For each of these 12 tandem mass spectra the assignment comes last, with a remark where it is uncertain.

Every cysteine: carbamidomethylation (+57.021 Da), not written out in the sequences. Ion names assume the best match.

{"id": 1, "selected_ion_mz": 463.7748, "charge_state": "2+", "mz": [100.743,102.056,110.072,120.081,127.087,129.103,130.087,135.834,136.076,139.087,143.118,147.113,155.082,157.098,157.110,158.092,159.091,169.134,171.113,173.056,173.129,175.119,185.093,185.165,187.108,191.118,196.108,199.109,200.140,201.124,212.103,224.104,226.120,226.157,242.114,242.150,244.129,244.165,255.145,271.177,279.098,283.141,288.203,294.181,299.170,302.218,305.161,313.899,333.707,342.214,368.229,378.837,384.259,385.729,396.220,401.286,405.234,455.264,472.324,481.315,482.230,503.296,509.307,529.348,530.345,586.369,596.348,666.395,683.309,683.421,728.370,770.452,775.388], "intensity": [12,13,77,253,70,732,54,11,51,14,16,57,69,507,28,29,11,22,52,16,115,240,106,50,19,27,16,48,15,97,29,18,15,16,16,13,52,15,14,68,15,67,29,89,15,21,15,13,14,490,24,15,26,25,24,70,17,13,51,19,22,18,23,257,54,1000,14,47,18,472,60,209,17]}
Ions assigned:
y1+ +R: 175.119
y2+ +L: 288.203
y3+ +L: 401.286
y4+ +A: 472.324
y5+ +G: 529.348
y6+ +G: 586.369
y7+ +P: 683.421
y7++: 342.214
y8+ +S: 770.452
y8++: 385.729
b2+ +GV: 157.098
b3+ +S: 244.129
y1-H2O+: 157.110
y1-NH3+: 158.092
y2-NH3+: 271.177
y3-NH3+: 384.259
y7-NH3+: 666.395
b2-H2O+: 139.087
b3-H2O+: 226.120
a2+: 129.103
prec-NH3++: 455.264
int. PG-CO: 127.087
int. PG: 155.082
int. SP: 185.093
int. VS: 187.108
int. PGG: 212.103
int. SPG-H2O: 224.104
int. SPG: 242.114
int. GAL: 242.150
int. PGGA: 283.141
int. GGAL: 299.170
int. PGGALL: 509.307
Matches:
1. GVSPGGALLR	99%
Mods: none | Error: +0.6 ppm | Backbone bonds with an ion: 8 of 9 | From protein: Small ribosomal subunit protein bS1m (mrp51, A7UWX2)

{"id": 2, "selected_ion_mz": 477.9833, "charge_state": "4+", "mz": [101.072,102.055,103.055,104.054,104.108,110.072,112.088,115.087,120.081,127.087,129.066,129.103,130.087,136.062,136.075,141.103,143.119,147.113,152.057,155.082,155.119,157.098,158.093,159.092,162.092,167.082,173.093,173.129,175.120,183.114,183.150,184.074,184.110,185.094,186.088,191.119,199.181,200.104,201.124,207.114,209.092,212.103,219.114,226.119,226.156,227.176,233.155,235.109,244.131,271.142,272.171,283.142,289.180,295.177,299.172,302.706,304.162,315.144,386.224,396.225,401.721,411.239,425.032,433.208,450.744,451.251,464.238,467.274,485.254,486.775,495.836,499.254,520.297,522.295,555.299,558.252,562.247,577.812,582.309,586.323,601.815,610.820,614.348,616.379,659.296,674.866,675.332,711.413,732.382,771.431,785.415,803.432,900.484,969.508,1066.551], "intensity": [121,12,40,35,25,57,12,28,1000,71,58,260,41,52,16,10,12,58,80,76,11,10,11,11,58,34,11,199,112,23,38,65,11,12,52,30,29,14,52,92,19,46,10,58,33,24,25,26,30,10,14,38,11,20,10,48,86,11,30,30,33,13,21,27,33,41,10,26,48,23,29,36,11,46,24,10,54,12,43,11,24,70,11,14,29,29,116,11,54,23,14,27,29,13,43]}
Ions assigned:
y1+ +R: 175.120
y2+ +E: 304.162
y3+ +E: 433.208
y4+ +E: 562.247
y5+ +L: 675.332
y6+ +K: 803.432
y7+ +P: 900.484
y7++: 450.744
b2+ +FS: 235.109
y1-NH3+: 158.093
y6-H2O+: 785.415
y8-H3PO4+: 969.508
y8-H3PO4++: 485.254
y9-H3PO4+: 1066.551
y10-H3PO4++: 582.309
y11-H3PO4++: 610.820
y12-H3PO4++: 674.866
y13-H3PO4++: 732.382
a2+: 207.114
int. GP-CO: 127.087
int. GP: 155.082
int. SL-CO: 173.129
int. SL-H2O: 183.114
int. SL: 201.124
int. PK: 226.156
int. DK: 244.131
immonium E: 102.055
immonium R-NH3: 112.088
immonium F: 120.081
Matches:
1. FSLDKGPPS(ph)PKLEEER	99%
Mods: phosphorylation on S9 | Error: +0.6 ppm | Backbone bonds with an ion: 8 of 15 | From protein: non-specific serine/threonine protein kinase (stk-38, Q7SBC1)

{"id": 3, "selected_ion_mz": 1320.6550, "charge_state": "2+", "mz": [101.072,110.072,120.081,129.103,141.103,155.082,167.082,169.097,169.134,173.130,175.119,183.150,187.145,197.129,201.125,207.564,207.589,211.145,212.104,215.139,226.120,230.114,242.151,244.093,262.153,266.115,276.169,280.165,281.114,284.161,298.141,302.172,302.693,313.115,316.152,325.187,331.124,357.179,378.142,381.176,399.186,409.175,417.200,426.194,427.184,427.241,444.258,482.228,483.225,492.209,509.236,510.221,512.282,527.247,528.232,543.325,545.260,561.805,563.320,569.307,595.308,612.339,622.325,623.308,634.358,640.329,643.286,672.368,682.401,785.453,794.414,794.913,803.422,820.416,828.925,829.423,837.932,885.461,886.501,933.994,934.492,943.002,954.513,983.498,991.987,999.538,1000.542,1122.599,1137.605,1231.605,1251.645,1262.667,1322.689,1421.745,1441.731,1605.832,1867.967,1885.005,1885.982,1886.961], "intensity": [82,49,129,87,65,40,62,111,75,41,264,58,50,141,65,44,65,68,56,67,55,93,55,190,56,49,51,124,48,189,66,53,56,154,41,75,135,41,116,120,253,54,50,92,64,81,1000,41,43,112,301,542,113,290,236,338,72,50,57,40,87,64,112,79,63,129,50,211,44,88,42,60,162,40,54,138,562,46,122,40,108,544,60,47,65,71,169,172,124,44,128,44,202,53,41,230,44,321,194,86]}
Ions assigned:
y1+ +R: 175.119
y2+ +T: 276.169
y4+ +PA: 444.258
y5+ +V: 543.325
y6+ +E: 672.368
y7+ +I: 785.453
y8+ +T: 886.501
y9+ +N: 1000.542
y10+ +H: 1137.605
y11+ +N: 1251.645
y12+ +A: 1322.689
y13+ +V: 1421.745
y15+ +PS: 1605.832
y15++: 803.422
y18++ +PLS(ph): 991.987
b2+ +QD: 244.093
b3+ +S: 331.124
b5+ +LT: 545.260
y15-H2O++: 794.414
y15-NH3++: 794.913
y16-H3PO4++: 837.932
y18-H3PO4+: 1885.005
y18-H3PO4++: 943.002
y19-H3PO4++: 999.538
b3-H2O+: 313.115
b4-H2O+: 426.194
b4-NH3+: 427.184
b5-H2O+: 527.247
b5-NH3+: 528.232
b6-H2O+: 640.329
b16-H3PO4++: 828.925
a1+: 101.072
int. PA-CO: 141.103
int. PA: 169.097
int. VP-CO: 169.134
int. SL-CO: 173.130
int. IP-CO: 183.150
int. LT-CO: 187.145
int. VP: 197.129
int. SL: 201.125
int. IP: 211.145
int. LT: 215.139
int. PSV: 284.161
int. DSL-H2O: 298.141
int. SLT: 302.172
int. DSL: 316.152
int. PLS(ph): 378.142
int. DSLT: 417.200
immonium H: 110.072
Matches:
1. QDSLTIPLS(ph)PSVANHNTIEVPATR	99%
Mods: phosphorylation on S9 | Error: -0.1 ppm | Backbone bonds with an ion: 17 of 23 | From protein: HAD-superfamily hydrolase (cut-1, V5IM63)

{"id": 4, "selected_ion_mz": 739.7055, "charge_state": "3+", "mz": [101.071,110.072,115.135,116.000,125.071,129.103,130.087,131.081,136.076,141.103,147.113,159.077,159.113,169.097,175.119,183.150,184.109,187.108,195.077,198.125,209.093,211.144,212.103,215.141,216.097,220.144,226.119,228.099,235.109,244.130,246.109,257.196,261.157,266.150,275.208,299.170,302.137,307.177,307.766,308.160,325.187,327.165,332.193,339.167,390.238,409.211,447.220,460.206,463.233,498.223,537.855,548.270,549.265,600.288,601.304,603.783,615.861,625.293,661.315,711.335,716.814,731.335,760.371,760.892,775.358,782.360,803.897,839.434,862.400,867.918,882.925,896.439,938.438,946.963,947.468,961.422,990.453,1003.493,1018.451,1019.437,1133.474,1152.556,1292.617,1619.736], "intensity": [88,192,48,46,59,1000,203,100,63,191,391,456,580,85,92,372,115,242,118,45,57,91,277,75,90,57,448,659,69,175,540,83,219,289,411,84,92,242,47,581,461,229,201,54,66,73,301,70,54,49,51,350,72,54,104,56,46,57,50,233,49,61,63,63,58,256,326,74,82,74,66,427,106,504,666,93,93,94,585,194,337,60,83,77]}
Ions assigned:
y1+ +K: 147.113
y2+ +K: 275.208
y3+ +D: 390.238
y7+: 839.434
y11+: 1292.617
y13++ +AR: 760.371
y14++ +S: 803.897
y15++ +Q: 867.918
y16++ +G: 896.439
y17++ +T: 946.963
y18++ +I: 1003.493
b2+ +NP: 212.103
b3+ +I: 325.187
y1-H2O+: 129.103
y1-NH3+: 130.087
y2-H2O+: 257.196
y3-NH3++: 187.108
y17-NH3++: 938.438
b2-NH3+: 195.077
b3-H2O+: 307.177
b3-NH3+: 308.160
b4-NH3+: 409.211
a2+: 184.109
immonium Q: 101.071
y17++ iso1: 947.468
Matches:
1. NPITGQSARPQNNFSSQDKK	99%
Mods: none | Error: +0.6 ppm | Backbone bonds with an ion: 11 of 19 | From protein: LsmAD domain-containing protein (NCU05400, Q1K8R9)

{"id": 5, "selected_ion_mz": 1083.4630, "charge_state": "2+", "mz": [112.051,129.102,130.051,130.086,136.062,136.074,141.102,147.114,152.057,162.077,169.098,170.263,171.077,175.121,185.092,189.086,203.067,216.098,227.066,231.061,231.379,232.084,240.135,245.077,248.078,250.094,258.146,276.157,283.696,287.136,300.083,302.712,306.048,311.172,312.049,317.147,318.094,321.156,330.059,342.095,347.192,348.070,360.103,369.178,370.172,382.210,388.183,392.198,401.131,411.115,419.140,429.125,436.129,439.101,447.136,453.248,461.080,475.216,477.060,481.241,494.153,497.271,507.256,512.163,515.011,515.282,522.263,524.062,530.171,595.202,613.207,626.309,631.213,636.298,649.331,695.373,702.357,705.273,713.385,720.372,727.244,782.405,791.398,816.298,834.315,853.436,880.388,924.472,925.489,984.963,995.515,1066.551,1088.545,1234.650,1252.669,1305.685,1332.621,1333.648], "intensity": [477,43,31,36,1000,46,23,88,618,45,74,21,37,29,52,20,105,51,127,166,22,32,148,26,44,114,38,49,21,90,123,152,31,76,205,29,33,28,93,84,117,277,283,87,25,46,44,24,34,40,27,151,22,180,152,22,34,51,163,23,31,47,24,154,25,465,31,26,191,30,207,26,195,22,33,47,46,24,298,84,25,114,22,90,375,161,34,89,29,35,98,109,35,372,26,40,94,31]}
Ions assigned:
y1+ +K: 147.114
y2+ +E: 276.157
y3+ +A: 347.192
y5+ +PA: 515.282
y7+ +PT: 713.385
y8+ +S(ph): 880.388
y14+: 1332.621
b1+ +(ac)-S: 130.051
b2+ +D: 245.077
b3+ +D: 360.103
b4+ +S: 447.136
b8+: 834.315
y1-H2O+: 129.102
y1-NH3+: 130.086
y2-H2O+: 258.146
y5-H2O+: 497.271
y7-H2O+: 695.373
y8-H3PO4+: 782.405
y9-H3PO4+: 853.436
y10-H3PO4+: 924.472
y11-H3PO4+: 995.515
y12-H3PO4+: 1066.551
y14-H3PO4+: 1234.650
y15-H3PO4+: 1305.685
b2-H2O+: 227.066
b3-H2O+: 342.095
b4-H2O+: 429.125
b5-H2O+: 530.171
b6-H2O+: 631.213
b8-H2O+: 816.298
a4+: 419.140
int. APA: 240.135
int. TNA: 287.136
int. DDS-H2O: 300.083
int. APAA: 311.172
int. TTN: 317.147
int. DDS: 318.094
int. PAAE: 369.178
int. PAAAA: 382.210
int. TTNA: 388.183
int. PAAAAA: 453.248
Matches:
1. (ac)-SDDSTTNAPAAAAAS(ph)PTPAAEK	99%
Mods: acetylation on the N-terminus and phosphorylation on S15 | Error: -2.2 ppm | Backbone bonds with an ion: 11 of 21 | From protein: PWWP domain-containing protein (crf4-3, Q7SH45)

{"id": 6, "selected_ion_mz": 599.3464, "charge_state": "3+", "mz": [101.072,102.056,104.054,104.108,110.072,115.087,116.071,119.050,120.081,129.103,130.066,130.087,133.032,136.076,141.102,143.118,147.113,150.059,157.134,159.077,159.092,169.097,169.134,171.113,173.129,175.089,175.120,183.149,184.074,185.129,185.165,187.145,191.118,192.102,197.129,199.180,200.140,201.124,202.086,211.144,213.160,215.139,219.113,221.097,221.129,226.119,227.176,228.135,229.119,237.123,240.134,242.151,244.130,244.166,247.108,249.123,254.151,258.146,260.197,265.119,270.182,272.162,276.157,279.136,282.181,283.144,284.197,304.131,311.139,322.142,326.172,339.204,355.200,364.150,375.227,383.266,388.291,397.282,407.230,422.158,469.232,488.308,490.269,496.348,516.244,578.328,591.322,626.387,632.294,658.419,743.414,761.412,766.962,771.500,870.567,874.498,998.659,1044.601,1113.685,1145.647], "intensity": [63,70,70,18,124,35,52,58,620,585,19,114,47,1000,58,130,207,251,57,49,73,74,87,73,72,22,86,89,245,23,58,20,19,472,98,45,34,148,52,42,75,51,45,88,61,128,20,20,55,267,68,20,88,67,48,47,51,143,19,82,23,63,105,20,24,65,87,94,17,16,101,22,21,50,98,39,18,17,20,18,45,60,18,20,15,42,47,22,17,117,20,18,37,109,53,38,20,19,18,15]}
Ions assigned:
y1+ +K: 147.113
y2+ +E: 276.157
y3+ +V: 375.227
y4+ +L: 488.308
y6+ +GI: 658.419
y7+ +L: 771.500
y8+ +V: 870.567
y9+ +K: 998.659
y10+ +D: 1113.685
b2+ +YT: 265.119
b3+ +G: 322.142
y1-H2O+: 129.103
y1-NH3+: 130.087
y2-H2O+: 258.146
y2-NH3++: 130.066
b2-H2O+: 247.108
b3-H2O+: 304.131
a2+: 237.123
int. TGL-H2O: 254.151
int. VLG: 270.182
int. TGL: 272.162
int. LGI: 284.197
int. TFD: 364.150
int. VLGI: 383.266
int. LGIL: 397.282
int. FDKV: 490.269
immonium E: 102.056
immonium F: 120.081
immonium Y: 136.076
Matches:
1. YTGLTFDKVLGILVEK	99%
Mods: none | Error: +2.4 ppm | Backbone bonds with an ion: 11 of 15 | From protein: DNA polymerase V (NCU02497, Q7SG67)

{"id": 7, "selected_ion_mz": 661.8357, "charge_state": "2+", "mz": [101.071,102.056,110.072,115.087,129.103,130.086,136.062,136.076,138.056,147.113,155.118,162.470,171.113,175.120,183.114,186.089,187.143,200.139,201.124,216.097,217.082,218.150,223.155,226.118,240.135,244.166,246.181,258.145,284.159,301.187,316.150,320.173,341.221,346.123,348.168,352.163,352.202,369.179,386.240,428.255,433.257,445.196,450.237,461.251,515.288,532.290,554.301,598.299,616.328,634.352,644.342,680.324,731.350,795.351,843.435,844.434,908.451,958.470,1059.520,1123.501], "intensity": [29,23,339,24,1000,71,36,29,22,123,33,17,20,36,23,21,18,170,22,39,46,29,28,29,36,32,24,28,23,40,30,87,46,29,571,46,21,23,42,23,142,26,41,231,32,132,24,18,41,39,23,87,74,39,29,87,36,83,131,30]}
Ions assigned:
y1+ +K: 147.113
y2+ +V: 246.181
y4+ +GM(ox): 450.237
y6+ +TE: 680.324
y7+ +D: 795.351
b2+ +AK: 200.139
b3+ +T: 301.187
y1-H2O+: 129.103
y1-NH3+: 130.086
y4-CH4SO+: 386.240
y6-CH4SO+: 616.328
y8-CH4SO+: 844.434
b2-NH3+: 183.114
b3-NH3+: 284.159
immonium E: 102.056
Matches:
1. AKTNLDTEGM(ox)VK	90%
Mods: oxidation on M10 | Error: +1.6 ppm | Backbone bonds with an ion: 7 of 11 | From protein: Dihydrolipoyl dehydrogenase (NCU02407, Q7S477)

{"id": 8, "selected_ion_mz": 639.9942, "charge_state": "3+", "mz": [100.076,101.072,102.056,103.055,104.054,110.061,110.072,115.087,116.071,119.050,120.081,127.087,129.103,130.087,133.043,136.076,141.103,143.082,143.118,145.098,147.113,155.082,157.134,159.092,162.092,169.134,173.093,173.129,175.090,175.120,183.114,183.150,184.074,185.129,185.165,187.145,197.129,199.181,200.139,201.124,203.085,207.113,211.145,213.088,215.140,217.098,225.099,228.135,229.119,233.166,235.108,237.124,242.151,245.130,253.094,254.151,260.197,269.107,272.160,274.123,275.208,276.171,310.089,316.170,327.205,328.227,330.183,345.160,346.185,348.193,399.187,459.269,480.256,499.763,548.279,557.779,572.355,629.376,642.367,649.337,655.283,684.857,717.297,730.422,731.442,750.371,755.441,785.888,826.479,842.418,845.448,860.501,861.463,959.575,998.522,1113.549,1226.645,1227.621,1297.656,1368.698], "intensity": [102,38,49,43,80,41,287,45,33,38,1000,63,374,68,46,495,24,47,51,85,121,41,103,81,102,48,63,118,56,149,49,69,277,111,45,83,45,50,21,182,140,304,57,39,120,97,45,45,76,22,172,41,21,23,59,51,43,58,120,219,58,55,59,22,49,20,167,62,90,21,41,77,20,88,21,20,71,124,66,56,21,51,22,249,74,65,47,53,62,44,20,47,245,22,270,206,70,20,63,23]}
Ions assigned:
y1+ +R: 175.120
y3+ +GN: 346.185
y4+ +L: 459.269
y5+ +I: 572.355
y6+ +G: 629.376
y7+ +T: 730.422
y8+ +M: 861.463
y9+ +H: 998.522
y9++: 499.763
y10+ +D: 1113.549
y11+ +I: 1226.645
y12+ +A: 1297.656
y12++: 649.337
y13+ +A: 1368.698
y13++: 684.857
y14++ +M: 750.371
y15++ +A: 785.888
b2+ +FS: 235.108
b3+ +L: 348.193
y10-H2O++: 548.279
b2-H2O+: 217.098
b3-H2O+: 330.183
a2+: 207.113
int. AA-CO: 115.087
int. AA: 143.082
int. LA-CO: 157.134
int. SL-CO: 173.129
int. AM-CO: 175.090
int. SL-H2O: 183.114
int. LA: 185.129
int. SL: 201.124
int. AM: 203.085
int. DH-CO: 225.099
int. ID: 229.119
int. DH: 253.094
int. SLA-H2O: 254.151
int. HM: 269.107
int. SLA: 272.160
int. AMA: 274.123
int. LAM: 316.170
int. AMAA: 345.160
immonium M: 104.054
immonium H: 110.072
immonium F: 120.081
Matches:
1. FSLAMAAIDHMTGILGNR	99%
Mods: none | Error: +0.4 ppm | Backbone bonds with an ion: 15 of 17 | From protein: Phosphoketolase (NCU06123, Q7S5G5)

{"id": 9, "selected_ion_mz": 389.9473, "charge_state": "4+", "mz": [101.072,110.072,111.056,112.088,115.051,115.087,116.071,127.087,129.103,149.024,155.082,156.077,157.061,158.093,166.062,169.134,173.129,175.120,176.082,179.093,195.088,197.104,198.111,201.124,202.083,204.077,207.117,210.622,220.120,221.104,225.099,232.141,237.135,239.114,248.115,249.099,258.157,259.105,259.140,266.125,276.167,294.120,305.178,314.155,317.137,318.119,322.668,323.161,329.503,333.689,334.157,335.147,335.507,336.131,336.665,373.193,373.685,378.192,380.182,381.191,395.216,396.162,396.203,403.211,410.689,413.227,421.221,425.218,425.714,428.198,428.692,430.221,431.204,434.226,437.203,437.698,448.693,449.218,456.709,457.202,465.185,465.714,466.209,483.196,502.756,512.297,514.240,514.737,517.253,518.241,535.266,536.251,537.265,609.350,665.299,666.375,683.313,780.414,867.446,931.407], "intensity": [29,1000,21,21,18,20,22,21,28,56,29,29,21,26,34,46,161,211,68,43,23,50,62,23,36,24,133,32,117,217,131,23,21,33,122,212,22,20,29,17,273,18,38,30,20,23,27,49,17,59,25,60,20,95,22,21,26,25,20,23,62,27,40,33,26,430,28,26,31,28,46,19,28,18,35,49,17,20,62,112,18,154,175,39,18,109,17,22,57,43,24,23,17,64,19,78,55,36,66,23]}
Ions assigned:
y1+ +R: 175.120
y2+ +T: 276.167
y3+ +H: 413.227
y3++: 207.117
y4+ +V: 512.297
y5+ +P: 609.350
y5++: 305.178
y6+ +G: 666.375
y6++: 333.689
y7+ +N: 780.414
y8+ +S: 867.446
y8++: 434.226
y9++ +H: 502.756
y9+++: 335.507
b2+ +QH: 266.125
y1-NH3+: 158.093
y2-H2O+: 258.157
y2-NH3+: 259.140
y3-H2O+: 395.216
y3-NH3+: 396.203
y3-H2O++: 198.111
y8-H2O++: 425.218
y8-NH3++: 425.714
y10-H2O++: 537.265
b2-H2O+: 248.115
b2-NH3+: 249.099
b3-H2O+: 335.147
b3-NH3+: 336.131
b4-NH3+: 449.218
b5-H2O+: 535.266
b5-NH3+: 536.251
b6-H2O++: 336.665
b7-H2O++: 380.182
b8-H2O++: 437.203
b8-NH3++: 437.698
b9-NH3+: 931.407
b9-H2O++: 465.714
b9-NH3++: 466.209
b10-H2O++: 514.240
b10-NH3++: 514.737
a1+: 101.072
int. GP-CO: 127.087
int. GP: 155.082
int. SI-CO: 173.129
int. HS-CO: 197.104
int. SI: 201.124
int. SN: 202.083
int. HT-H2O: 221.104
int. HS: 225.099
int. VH: 237.135
int. HT: 239.114
int. SNG: 259.105
int. HSNG: 396.162
immonium H: 110.072
immonium R-NH3: 112.088
Matches:
1. QHSISHSNGPVHTR	99%
Mods: none | Error: -0.2 ppm | Backbone bonds with an ion: 10 of 13 | From protein: MIF4G domain-containing protein (NCU07868, U9WGE0)

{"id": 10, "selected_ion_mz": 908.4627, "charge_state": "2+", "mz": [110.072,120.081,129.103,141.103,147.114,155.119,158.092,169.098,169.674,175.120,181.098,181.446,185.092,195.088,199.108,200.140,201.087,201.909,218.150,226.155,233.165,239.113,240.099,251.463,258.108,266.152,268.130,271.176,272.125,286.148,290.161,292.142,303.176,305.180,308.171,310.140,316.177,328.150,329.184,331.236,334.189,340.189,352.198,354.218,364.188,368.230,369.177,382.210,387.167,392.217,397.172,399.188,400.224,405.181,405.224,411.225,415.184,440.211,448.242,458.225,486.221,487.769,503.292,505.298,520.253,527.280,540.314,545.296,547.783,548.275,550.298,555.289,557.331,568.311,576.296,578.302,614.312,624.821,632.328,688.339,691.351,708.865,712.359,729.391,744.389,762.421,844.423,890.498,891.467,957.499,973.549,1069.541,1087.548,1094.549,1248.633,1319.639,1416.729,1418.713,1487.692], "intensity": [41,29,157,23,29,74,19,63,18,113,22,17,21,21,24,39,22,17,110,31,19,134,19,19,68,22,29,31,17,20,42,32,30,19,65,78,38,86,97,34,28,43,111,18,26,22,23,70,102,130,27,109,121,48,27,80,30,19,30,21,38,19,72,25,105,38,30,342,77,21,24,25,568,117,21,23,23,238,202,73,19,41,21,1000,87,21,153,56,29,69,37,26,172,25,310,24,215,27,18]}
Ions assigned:
y1+ +R: 175.120
y2+ +Q: 303.176
y4+ +TV: 503.292
y5+ +E: 632.328
y6+ +P: 729.391
y7+ +D: 844.423
y8+ +L: 957.499
y9+ +H: 1094.549
y9++: 547.783
y10++ +G: 576.296
y11+ +P: 1248.633
y11++: 624.821
y13+ +PA: 1416.729
y13++: 708.865
y14++ +A: 744.389
b2+ +KA: 200.140
b3+ +E: 329.184
b4+ +A: 400.224
b6+ +PA: 568.311
b11+: 1087.548
y1-NH3+: 158.092
y2-NH3+: 286.148
y6-NH3+: 712.359
b4-H2O+: 382.210
b6-H2O+: 550.298
b11-H2O+: 1069.541
a6+: 540.314
int. AP-CO: 141.103
int. AP: 169.098
int. GH: 195.088
int. AE: 201.087
int. PAP: 266.152
int. AEA: 272.125
int. PGH: 292.142
int. GHL: 308.171
int. PET-H2O: 310.140
int. PET: 328.150
int. AEAP: 369.177
int. PGHL: 405.224
int. ETVQ: 458.225
int. PGHLD: 520.253
immonium H: 110.072
Matches:
1. KAEAPAPGHLDPETVQR	90%
Mods: none | Error: -9.2 ppm | Backbone bonds with an ion: 13 of 16 | From protein: MIF4G domain-containing protein (NCU07868, U9WGE0)

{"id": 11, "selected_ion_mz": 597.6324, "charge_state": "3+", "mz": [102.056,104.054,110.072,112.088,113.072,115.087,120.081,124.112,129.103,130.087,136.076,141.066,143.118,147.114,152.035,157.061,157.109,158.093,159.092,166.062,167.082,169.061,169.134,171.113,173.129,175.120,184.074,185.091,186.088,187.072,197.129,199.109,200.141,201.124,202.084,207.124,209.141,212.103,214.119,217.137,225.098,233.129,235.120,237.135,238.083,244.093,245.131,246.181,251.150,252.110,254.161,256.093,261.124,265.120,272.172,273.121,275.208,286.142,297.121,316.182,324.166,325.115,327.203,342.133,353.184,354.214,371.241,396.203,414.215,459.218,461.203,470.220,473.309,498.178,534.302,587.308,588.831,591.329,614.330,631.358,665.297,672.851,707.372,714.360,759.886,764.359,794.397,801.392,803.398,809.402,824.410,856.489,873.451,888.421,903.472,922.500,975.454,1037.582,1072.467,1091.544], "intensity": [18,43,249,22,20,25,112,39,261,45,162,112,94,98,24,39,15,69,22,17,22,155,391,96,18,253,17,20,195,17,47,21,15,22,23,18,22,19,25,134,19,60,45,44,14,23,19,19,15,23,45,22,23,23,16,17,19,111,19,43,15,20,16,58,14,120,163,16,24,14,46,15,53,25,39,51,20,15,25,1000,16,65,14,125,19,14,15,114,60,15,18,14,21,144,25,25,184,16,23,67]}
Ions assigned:
y1+ +R: 175.120
y3+ +PV: 371.241
y4+ +Y: 534.302
y5+ +P: 631.358
y5++: 316.182
y9+: 1091.544
y11++ +PR: 672.851
y13++ +SS: 759.886
y14++ +S: 803.398
b2+ +AN: 186.088
b3+ +S: 273.121
y1-H2O+: 157.109
y3-NH3+: 354.214
y5-NH3+: 614.330
y12-H2O++: 707.372
y14-H2O++: 794.397
b2-NH3+: 169.061
b3-NH3+: 256.093
a2+: 158.093
int. SP-H2O: 167.082
int. PV-CO: 169.134
int. PT-CO: 171.113
int. SP: 185.091
int. PV: 197.129
int. PT: 199.109
int. NS: 202.084
int. PY-CO: 233.129
int. PR: 254.161
int. PY: 261.124
int. PTFD: 461.203
int. PRPTFD: 714.360
immonium R-NH3: 112.088
immonium F: 120.081
immonium Y: 136.076
Matches:
1. ANSSSPRPTFDPYPVR	99%
Mods: none | Error: +0.3 ppm | Backbone bonds with an ion: 8 of 15 | From protein: NmrA-like domain-containing protein (NCU06945, Q7S0H1)

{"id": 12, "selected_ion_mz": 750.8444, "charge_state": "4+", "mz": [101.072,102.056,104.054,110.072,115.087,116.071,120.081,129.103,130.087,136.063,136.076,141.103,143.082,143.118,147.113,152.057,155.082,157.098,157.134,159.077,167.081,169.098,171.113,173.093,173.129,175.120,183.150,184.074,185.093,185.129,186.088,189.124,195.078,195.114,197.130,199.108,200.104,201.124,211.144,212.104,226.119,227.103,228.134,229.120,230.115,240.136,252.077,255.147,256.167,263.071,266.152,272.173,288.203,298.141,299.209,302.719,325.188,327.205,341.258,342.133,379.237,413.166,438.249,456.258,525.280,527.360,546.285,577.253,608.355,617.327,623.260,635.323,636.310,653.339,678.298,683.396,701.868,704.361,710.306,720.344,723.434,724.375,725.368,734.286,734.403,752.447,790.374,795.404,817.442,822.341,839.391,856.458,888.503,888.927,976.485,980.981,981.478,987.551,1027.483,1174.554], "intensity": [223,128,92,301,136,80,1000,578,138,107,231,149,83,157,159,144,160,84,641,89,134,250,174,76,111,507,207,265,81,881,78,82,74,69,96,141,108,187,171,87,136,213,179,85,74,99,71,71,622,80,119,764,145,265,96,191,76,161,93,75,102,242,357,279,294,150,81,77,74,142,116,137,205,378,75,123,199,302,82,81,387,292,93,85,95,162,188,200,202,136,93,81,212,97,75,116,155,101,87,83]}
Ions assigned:
y1+ +R: 175.120
y2+ +P: 272.173
y5+ +SPS(ph): 623.260
b2+ +LA: 185.129
b3+ +A: 256.167
b19++: 980.981
y2-NH3+: 255.147
y4-H3PO4+: 438.249
y5-H3PO4+: 525.280
y6-H3PO4+: 653.339
y6-NH3+: 734.286
y7-H3PO4+: 724.375
b12-H2O++: 617.327
b14-NH3++: 701.868
a2+: 157.134
int. PAE: 298.141
int. AALA: 327.205
int. PEAD: 413.166
immonium Q: 101.072
immonium E: 102.056
immonium M: 104.054
immonium H: 110.072
b19++ iso1: 981.478
Matches:
1. LAALATADHQMKPAEPEADM(ox)AAQSPS(ph)PR	45%
2. LAALATADHQMKPAEPEADM(ox)AAQS(ph)PSPR	45%
The doubt is over which residue is modified.
From protein: DUF4045 domain-containing protein (NCU00219, Q7RXK8)

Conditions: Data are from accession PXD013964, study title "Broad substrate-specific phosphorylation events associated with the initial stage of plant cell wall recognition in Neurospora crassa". This one is from Neurospora crassa. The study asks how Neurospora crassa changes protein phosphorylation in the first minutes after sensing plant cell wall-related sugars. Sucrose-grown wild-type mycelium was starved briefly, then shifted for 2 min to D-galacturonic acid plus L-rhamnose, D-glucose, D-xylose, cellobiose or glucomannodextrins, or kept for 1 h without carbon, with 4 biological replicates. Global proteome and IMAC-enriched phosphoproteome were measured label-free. Digestion protease: trypsin. Instrument of acquisition: Q Exactive.